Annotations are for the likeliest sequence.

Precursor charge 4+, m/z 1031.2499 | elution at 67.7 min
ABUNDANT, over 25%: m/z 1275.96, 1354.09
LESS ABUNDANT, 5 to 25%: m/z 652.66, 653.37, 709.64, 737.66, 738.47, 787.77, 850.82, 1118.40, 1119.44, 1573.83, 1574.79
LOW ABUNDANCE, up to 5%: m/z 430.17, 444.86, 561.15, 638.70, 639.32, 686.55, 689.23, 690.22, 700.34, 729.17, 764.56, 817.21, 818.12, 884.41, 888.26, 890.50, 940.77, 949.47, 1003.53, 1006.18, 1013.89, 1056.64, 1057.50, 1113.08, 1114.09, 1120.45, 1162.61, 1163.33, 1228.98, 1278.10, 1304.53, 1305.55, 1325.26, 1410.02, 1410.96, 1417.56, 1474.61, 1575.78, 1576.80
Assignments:
* 1113.08 = y19(2+)
* 850.82 = y22(3+)
* 561.15 = b3
* 689.23 = b4
* 888.26 = b6
* 1003.53 = b7
* 1118.40 = b8
* 1304.53 = b9
* 652.66 = b9(2+)
* 709.64 = b10(2+)
* 1573.83 = b12
* 787.77 = b12(2+)
* 737.66 = b11(2+) or y6
* 690.22 = b4 isotope
* 1119.44 = b8 isotope
* 1305.55 = b9 isotope
* 1574.79 = b12 isotope
Matches:
1) [+229.1629]-EAMQQADDWLGVPQVITPEEIIHPDVDEHSVMTY, probability 99%
Elemental formula: C179[13C]4H278N43[15N]O60S2; Calculated mass: 4120.9601 Da; Precursor mass error: +2.5 ppm; Matched intensity: 35%; Cleavages seen: 9 of 33; Protein match: Filamin-B (FLNB, O75369); Position in protein: 200-233; Peptide ends: one end was not made by the enzyme; Residues whose order the peaks leave open: E1-M3, Q5-A6, G11-V12, P13-V15, I16-Y34

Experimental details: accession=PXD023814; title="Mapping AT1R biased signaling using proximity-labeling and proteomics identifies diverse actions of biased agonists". Taxon: Homo sapiens. Recorded for this sample: material: cells (streptavidin-enriched proximity-labeled proteins); genotype: doxycycline-inducible AT1R-APEX overexpression; extract: biotin-streptavidin enrichment; method: TMT multiplexed labeling, Orbitrap. The proteins had been digested by trypsin. The technique used to fragment the peptides was CID. MS2 resolution: low (0.5 m/z tolerance).